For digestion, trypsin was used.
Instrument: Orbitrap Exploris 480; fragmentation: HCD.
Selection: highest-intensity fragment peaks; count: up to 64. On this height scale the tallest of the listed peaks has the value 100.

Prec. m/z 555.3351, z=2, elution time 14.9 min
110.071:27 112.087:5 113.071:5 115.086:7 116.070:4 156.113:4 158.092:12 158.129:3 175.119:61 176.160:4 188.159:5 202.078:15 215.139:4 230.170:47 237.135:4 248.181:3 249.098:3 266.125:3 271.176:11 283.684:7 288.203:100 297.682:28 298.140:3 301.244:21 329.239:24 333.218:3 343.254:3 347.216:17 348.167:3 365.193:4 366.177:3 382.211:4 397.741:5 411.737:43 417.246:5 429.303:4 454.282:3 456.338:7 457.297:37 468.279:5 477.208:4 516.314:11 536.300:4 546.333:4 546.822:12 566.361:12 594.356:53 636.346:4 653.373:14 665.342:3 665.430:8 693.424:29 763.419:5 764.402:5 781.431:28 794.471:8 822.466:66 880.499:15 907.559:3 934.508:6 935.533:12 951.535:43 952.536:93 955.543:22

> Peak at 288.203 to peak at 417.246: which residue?
The match is glutamate (E): gap 129.043, residue mass 129.043.

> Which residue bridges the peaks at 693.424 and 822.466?
The gap amounts to 129.042; the matching residue is glutamate (E) at residue mass 129.043.

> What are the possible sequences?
{"[+229.1629]-VQHVEIR": 0.99}

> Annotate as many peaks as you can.
110.07  immonium H
112.09  immonium R-NH3
158.09  y(1)-NH3
175.12  y(1)
230.17  tag ion
237.14  HV internal
266.13  QH internal
271.18  y(2)-NH3
288.20  y(2)
301.24  a(1)
329.24  b(1)
347.22  b(4) 2+
348.17  HVE-H2O internal
365.19  QHV internal
366.18  HVE internal
382.21  y(6)-H2O 2+
411.74  b(5) 2+
417.25  y(3)
429.30  a(2)
457.30  b(2)
468.28  b(6) 2+
516.31  y(4)
546.33  prec-H2O 2+
546.82  prec-NH3 2+
566.36  a(3)
594.36  b(3)
636.35  y(5)-NH3
653.37  y(5)
665.43  a(4)
693.42  b(4)
763.42  y(6)-H2O
764.40  y(6)-NH3
781.43  y(6)
794.47  a(5)
822.47  b(5)

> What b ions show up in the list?
b1, b2, b3, b4, b5 and b6.